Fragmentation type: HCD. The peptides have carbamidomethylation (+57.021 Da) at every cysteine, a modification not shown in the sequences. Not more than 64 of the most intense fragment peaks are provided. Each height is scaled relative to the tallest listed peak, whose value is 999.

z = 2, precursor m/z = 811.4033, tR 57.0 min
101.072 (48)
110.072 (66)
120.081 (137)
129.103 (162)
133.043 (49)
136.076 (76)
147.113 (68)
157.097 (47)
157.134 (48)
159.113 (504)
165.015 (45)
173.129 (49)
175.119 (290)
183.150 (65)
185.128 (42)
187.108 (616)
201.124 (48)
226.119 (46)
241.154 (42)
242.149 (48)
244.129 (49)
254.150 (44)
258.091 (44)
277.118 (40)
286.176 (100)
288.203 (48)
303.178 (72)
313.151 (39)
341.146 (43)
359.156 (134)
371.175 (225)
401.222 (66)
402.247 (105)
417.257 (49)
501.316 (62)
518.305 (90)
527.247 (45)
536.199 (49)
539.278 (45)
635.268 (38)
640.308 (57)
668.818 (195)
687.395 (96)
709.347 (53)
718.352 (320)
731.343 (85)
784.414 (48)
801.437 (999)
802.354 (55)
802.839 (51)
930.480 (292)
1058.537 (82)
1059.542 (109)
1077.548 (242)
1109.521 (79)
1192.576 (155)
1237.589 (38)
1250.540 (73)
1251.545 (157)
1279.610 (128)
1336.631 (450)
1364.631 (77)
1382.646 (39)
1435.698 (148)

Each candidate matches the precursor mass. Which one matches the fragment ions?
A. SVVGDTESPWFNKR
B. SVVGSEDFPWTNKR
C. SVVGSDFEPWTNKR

C, peptide SVVGSDFEPWTNKR.

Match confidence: almost certain, 99%
Interpreted peaks: y(1) (175.119), y(3) (417.257), y(4) (518.305), y(6) (801.437), y(7) (930.480), y(8) (1077.548), y(8)++ (539.278), y(9) (1192.576), y(10) (1279.610), y(10)++ (640.308), y(11) (1336.631), y(11)++ (668.818), y(12) (1435.698), y(12)++ (718.352), b(2) (187.108), b(3) (286.176), y(6)-NH3 (784.414), y(8)-H2O (1059.542), y(12)-H2O++ (709.347), b(6)-H2O (527.247), a(2) (159.113), internal-VG-CO (129.103), internal-VG (157.097), internal-VGS-H2O (226.119), internal-VGS (244.129), internal-FE (277.118), internal-VGSD (359.156), imm. F (120.081)